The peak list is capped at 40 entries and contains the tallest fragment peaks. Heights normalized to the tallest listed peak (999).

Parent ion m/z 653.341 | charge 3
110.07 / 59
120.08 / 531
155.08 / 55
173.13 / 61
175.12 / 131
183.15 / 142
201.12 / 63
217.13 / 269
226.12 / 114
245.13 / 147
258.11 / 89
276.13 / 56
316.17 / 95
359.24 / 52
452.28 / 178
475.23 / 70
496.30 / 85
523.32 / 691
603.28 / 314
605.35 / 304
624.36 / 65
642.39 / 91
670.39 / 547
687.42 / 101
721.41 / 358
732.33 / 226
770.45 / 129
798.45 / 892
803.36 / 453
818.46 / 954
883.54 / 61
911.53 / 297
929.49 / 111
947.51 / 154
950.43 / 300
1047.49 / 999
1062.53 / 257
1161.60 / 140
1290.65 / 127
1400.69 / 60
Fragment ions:
- 120.08: imm(F)
- 175.12: y(1)
- 217.13: internal PF-CO
- 245.13: internal PF
- 258.11: internal AEG
- 276.13: internal FQ
- 316.17: internal PFA
- 452.28: b(1)
- 475.23: y(5)
- 523.32: b(2)
- 603.28: y(7)
- 642.39: a(3)
- 670.39: b(3)
- 732.33: y(8)
- 770.45: a(4)
- 798.45: b(4)
- 803.36: y(9)
- 883.54: a(5)
- 911.53: b(5)
- 950.43: y(10)
- 1047.49: y(11)
Sequences that fit:
- [+304.2071]-FAFQLPFAEGAGDGAR [near certain, 99%]
PTMs: a TMTpro tag on the N-terminus; Bond coverage: 11 of 15; Protein: Protein phosphatase 1, regulatory subunit 3F (Ppp1r3f, A0A8I6AHW4); Residues: 242-257; Species: Rattus norvegicus; Residues the ladder does not order: G10-A11, G12-A15

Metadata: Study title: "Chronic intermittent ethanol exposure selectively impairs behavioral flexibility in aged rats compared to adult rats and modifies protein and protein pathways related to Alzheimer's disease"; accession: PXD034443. organism=Rattus norvegicus. Sample details: material: hippocampus; time: aged (70 weeks old at start); tmt mix: ethanol gavage and water gavage rats; fraction: 14. The peptides result from digestion with trypsin. Data acquired on Q Exactive HF.